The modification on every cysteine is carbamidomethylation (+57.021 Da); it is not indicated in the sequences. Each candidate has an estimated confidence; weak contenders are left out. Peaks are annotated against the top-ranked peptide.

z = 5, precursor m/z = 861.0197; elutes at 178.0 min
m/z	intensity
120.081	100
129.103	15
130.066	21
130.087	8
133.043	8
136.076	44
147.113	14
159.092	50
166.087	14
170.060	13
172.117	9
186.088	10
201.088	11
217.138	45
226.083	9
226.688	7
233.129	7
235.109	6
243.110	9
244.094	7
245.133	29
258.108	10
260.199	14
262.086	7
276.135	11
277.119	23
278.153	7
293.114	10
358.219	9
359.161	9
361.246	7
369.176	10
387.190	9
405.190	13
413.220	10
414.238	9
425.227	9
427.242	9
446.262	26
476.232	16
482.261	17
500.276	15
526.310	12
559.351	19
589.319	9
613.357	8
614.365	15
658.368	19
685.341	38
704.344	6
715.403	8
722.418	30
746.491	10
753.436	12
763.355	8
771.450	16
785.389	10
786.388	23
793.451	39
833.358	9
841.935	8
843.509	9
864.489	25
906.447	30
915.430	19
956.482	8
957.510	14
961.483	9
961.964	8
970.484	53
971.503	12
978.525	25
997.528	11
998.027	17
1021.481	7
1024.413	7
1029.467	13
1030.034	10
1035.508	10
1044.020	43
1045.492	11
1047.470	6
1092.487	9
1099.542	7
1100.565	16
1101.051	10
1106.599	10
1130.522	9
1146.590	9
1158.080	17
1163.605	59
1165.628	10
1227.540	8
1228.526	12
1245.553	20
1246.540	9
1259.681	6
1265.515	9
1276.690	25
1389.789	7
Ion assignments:
mz,ion
120.081,F immonium
129.103,y1-H2O
130.087,y1-NH3
133.043,C(cam) immonium
136.076,Y immonium
147.113,y1
159.092,W immonium
186.088,GQ internal
201.088,AE internal
217.138,a2
226.083,EN-H2O internal
235.109,AY internal
243.110,NQ internal
244.094,EN internal
245.133,b2
258.108,QE internal
260.199,y2
262.086,TC internal
276.135,FQ internal
358.219,b3
359.161,SAEA internal
413.220,LGQN internal
414.238,LSVN internal
427.242,b4-H2O
446.262,y4
526.310,b5-H2O
559.351,y5
658.368,b6
722.418,y6
753.436,b7-H2O
771.450,b7
793.451,y7
864.489,y8
957.510,b9
978.525,y9
1106.599,y10
1146.590,y11-NH3
1163.605,y11
1259.681,y12-NH3
1276.690,y12
1389.789,y13
Suggested sequence: MILSVNIADFQENQWVTCFQESAEAILGQNAAYLGELK
Certainty: 0.90
Next best: n/a
Elemental formula: C191H294N48O61S2 | Theoretical neutral mass: 4300.0820 Da | Backbone bonds with an ion: 17 of 37 | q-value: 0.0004 | Protein match: Replication protein A 70 kDa DNA-binding subunit (RPA1, P27694) | Organism: Homo sapiens | Residues the ladder does not order: M1-I2, S4-N6, A8-D9, F10-A25, G35-E36
Likely also present: KASFEEASNQLINHIEQFLDTNETPYFMK (4+, m/z 861.91): y2 278.153, y3 425.227, y5 685.341, y6 786.388, y7 915.430, y9 1130.522, y10 1245.553

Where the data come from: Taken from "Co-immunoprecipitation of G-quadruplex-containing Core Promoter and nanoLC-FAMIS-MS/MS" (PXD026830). The sample under study is from Homo sapiens. Sample conditions: strain: HEK293T; material: nuclear extract; extract: pull-down with biotinylated G4-containing core promoter DNA; treatment: vehicle (DMSO). Digestion of the proteins employed trypsin. Instrument used: Orbitrap Exploris 480. Fragmentation used: HCD.